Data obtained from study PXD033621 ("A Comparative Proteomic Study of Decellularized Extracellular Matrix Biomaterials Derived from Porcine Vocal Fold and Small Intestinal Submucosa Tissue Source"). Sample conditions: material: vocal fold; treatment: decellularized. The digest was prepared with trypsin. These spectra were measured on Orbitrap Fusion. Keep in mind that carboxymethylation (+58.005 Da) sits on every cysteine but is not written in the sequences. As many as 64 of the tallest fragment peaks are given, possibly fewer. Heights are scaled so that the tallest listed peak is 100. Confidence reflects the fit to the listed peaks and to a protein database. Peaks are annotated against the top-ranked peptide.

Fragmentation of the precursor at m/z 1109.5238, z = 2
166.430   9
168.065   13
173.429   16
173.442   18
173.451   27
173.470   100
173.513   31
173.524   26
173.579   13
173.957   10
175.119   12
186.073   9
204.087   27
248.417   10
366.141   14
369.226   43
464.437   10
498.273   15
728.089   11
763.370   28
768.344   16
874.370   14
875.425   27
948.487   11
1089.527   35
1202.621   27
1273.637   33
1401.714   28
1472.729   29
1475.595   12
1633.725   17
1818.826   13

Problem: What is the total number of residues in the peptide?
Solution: 21 residues.

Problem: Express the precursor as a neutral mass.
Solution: A neutral mass of 2217.033 Da follows from (m/z − 1.00728) × 2.

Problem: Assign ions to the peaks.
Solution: y1 +R at 175.119, y3 +PP at 369.226, y4 +E at 498.273, y7 +FTE at 875.425, y9 +DV at 1089.527, y10 +L at 1202.621, y11 +A at 1273.637, y13 +GA at 1401.714, y14 +A at 1472.729, y15 +C at 1633.725, y17 +GQ at 1818.826, b9 at 874.370

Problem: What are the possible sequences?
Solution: ALQSGQCAGAALDVFTEEPPR (99%)

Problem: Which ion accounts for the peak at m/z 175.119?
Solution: The peak at m/z 175.119 comes from y1, that is, the last residue (R), charge 1+.

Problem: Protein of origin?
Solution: D-3-phosphoglycerate dehydrogenase (PHGDH, A5GFY8), residues 248 to 268 (not unique: other genes encoding it, 5).

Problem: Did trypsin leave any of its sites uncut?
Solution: No site was missed.